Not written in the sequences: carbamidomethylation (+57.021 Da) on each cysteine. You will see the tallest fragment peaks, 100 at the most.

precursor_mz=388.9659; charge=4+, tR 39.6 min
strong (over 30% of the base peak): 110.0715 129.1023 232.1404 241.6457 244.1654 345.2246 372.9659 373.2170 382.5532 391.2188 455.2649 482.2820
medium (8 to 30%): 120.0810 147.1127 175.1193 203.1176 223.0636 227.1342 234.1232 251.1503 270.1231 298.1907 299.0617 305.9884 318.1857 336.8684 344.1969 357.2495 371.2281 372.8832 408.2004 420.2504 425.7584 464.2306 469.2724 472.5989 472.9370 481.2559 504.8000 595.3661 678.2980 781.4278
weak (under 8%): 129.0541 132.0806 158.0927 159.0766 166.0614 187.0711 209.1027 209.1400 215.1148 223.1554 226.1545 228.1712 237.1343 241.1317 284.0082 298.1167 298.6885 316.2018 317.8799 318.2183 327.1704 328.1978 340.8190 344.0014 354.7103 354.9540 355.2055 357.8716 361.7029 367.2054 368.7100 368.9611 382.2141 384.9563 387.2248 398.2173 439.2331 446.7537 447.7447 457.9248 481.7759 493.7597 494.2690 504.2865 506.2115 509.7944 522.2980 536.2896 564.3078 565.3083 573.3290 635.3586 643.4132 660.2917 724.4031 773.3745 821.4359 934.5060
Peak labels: y1 (175.1193); y2 (232.1404); y3 (345.2246); y4 (482.2820); y4^2 (241.6457); y5 (595.3661); y5^2 (298.1907); y6 (724.4031); y7 (781.4278); y7^2 (391.2188); y8^2 (455.2649); y9^2 (504.8000); y9^3 (336.8684); y10^2 (573.3290); y10^3 (382.5532); y11^3 (420.2504); y12^3 (469.2724); b3 (408.2004); b9^2 (536.2896); y1-NH3 (158.0927); y2-NH3 (215.1148); y3-NH3 (328.1978); y7-H2O^2 (382.2141); y8-NH3^2 (446.7537); b3-CH4SO (344.1969); b4-CH4SO (481.2559); prec-CH4SO^4 (372.9659); internal-GE-CO (159.0766); internal-GE (187.0711); internal-HV-CO (209.1400); internal-LH-CO (223.1554); internal-VK (228.1712); internal-HV (237.1343); internal-LH (251.1503); internal-FLH (398.2173); Imm-H (110.0715); Imm-F (120.0810); prec-CH4SO^4+i (373.2170)
Top candidate: M(+15.99)FLHVKGEIHLGR
P(correct): 99%
Calculated monoisotopic mass: 1551.8344 Da | Mass error: +0.1 ppm | Explained intensity: 67% | Cleavages seen: 12 of 12 | Protein match: Complement component C9 (C9, P02748) | Species: Homo sapiens | Precursor neutral mass: 1551.834 Da | Order taken from the database: none

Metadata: Organism of origin: Homo sapiens. The peptides result from digestion with trypsin. Fragmentation = HCD.